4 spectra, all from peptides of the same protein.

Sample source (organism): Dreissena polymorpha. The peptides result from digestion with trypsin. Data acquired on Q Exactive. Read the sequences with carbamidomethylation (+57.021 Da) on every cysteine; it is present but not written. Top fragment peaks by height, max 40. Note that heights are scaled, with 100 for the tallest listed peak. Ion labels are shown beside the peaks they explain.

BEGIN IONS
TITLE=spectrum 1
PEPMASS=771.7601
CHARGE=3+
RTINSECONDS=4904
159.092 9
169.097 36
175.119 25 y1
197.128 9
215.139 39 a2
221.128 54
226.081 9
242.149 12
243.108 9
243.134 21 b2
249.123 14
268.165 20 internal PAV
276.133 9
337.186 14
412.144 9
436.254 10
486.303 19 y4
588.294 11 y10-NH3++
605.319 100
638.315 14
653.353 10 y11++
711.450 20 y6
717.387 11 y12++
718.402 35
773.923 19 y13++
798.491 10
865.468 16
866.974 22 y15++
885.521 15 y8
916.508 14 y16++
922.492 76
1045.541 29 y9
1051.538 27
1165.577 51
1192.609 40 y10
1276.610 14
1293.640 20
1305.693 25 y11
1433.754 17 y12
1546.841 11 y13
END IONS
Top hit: ELAPAVSVLQLFCSSPKPTLR
Reliability: very strong
Competing matches: n/a
Probable second peptide in the scan: TFQNEGFLPFWR, charge 2, m/z 771.38; its peaks: 249.123: b2; 605.319: y4; 718.402: y5; 865.468: y6; 922.492: y7; 1051.538: y8; 1165.577: y9; 1293.640: y10

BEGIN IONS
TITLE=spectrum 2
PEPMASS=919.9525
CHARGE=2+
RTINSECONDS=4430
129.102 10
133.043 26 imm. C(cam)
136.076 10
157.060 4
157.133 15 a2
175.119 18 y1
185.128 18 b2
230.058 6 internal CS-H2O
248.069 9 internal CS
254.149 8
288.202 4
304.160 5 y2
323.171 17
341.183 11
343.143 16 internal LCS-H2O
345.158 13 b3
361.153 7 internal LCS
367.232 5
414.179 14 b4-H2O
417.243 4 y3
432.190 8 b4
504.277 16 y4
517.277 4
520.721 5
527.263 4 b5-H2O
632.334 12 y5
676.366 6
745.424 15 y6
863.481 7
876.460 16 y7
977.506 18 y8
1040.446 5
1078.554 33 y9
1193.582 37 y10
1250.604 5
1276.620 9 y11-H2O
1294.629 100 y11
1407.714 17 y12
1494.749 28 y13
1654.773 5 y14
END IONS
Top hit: ALCSITDTTMLQSIER
Reliability: very strong
Competing matches: n/a

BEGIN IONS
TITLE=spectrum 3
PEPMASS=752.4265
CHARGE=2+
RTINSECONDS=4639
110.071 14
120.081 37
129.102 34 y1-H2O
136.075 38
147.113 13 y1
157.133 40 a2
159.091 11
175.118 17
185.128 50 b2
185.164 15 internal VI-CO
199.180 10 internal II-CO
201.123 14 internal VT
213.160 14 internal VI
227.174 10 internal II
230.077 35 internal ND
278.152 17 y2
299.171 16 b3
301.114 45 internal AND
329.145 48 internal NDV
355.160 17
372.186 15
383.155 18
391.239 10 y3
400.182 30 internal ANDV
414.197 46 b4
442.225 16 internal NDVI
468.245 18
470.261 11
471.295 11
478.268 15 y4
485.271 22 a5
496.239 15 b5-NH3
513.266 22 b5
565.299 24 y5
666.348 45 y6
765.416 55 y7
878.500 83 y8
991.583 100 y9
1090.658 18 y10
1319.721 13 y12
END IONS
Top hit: IANDVIIVTSSLMK
Reliability: very strong
Competing matches: n/a

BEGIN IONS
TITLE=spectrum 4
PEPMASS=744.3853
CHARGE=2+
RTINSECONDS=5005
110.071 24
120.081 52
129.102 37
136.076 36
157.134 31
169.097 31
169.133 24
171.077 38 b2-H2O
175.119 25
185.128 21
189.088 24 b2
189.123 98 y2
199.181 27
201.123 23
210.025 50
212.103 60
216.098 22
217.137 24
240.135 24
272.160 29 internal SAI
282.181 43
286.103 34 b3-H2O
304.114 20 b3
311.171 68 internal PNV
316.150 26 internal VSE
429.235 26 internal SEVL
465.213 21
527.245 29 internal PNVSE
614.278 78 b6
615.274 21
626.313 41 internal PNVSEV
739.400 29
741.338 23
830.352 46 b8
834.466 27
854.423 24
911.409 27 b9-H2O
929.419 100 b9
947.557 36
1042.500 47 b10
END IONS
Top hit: STDPNVSEVLVSAIG
Reliability: very strong
Competing matches: n/a

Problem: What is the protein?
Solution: Coatomer subunit gamma (DPMN_129937, A0A9D4JYQ5).

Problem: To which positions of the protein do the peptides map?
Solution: IANDVIIVTSSLMK (46-59), ALCSITDTTMLQSIER (75-90), ELAPAVSVLQLFCSSPKPTLR (232-252), STDPNVSEVLVSAIG (814-828).

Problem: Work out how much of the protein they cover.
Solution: 66 of 828 residues, which is 8%.